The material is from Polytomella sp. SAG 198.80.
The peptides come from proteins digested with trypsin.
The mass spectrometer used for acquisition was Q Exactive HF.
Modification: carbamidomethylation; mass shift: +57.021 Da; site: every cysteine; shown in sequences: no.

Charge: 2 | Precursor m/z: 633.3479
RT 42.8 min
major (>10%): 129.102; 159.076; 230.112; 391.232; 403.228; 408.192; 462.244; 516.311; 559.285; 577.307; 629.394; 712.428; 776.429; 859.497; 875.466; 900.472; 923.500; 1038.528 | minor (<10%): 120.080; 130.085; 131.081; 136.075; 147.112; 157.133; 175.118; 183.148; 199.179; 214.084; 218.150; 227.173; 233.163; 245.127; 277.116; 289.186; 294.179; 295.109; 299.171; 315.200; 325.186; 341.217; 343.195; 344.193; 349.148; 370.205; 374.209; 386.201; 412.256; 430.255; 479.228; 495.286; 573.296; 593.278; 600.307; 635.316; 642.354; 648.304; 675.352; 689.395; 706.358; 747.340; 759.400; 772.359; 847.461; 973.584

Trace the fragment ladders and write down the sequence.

Precursor neutral mass is 1264.681 Da (m/z 633.3479, charge state 2+).

y-ion series, C-terminus onward, starting at 19.018 (water plus a proton):
y1 147.112: +128.094 = K
y2 218.150: +71.038 = A
y3 289.186: +71.036 = A
y4 403.228: +114.042 = N
y5 516.311: +113.083 = L/I
y6 629.394: +113.083 = L/I
y7 776.429: +147.035 = M(+15.99)
y8 923.500: +147.071 = F
From the final y ion to the whole peptide (MH+): 342.19 = perhaps R + W (order unknown)

Here is the b series, read from the N-terminus and starting from a proton (1.007):
b2 159.076: +158.069 = perhaps A + S, or G + T (order unknown)
b3 230.112: +71.036 = A
b4 343.195: +113.083 = L/I

So far the sequence reads <gap 158.069>ALFM[+15.9949]LLNAAK, with masses in place of the unread parts. L = Leu or Ile.

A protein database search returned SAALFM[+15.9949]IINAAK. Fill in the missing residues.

158.069 Da is SA, whose residues add up to 158.069.
Whole peptide: calculated 1264.685 Da, measured 1264.681.

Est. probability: 99%
Explained peaks: 147.112 y1 | 218.150 y2 | 289.186 y3 | 403.228 y4 | 516.311 y5 | 629.394 y6 | 315.200 y6^2+ | 776.429 y7 | 923.500 y8 | 159.076 b2 | 230.112 b3 | 343.195 b4 | 129.102 y1-H2O | 130.085 y1-NH3 | 386.201 y4-NH3 | 712.428 y7-CH4SO | 759.400 y7-NH3 | 859.497 y8-CH4SO | 325.186 b4-H2O | 573.296 b6-CH4SO | 131.081 a2 | 199.179 internal II-CO | 227.173 internal II | 295.109 internal FM[+15.9949] | 299.171 internal INA | 341.217 internal IIN | 370.205 internal INAA | 374.209 internal M[+15.9949]II | 408.192 internal LFM[+15.9949] | 412.256 internal IINA | 479.228 internal ALFM[+15.9949] | 120.080 imm(F)